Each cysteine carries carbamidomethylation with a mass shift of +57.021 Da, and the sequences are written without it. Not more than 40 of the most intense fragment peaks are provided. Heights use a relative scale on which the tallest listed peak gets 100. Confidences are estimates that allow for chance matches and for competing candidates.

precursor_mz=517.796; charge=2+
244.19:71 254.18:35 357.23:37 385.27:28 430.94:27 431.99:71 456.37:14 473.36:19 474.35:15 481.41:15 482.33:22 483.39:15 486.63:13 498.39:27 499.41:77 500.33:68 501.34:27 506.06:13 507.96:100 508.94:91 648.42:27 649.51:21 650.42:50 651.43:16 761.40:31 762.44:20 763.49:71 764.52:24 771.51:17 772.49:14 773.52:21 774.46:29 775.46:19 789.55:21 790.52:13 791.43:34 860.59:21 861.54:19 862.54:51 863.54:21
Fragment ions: no assignments
Proposed sequence: no reliable match

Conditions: Sample: Homo sapiens. Recorded for this sample: material: carotid atherosclerotic plaque tissue; clinical group: carotid atherosclerosis; method: SDS-PAGE in-gel tryptic digest, label-free LC-MS/MS; fraction: gel band 1. For digestion, trypsin was used. Fragment ions were generated by CID. Fragments were measured at unit resolution, so match them within 0.5 m/z.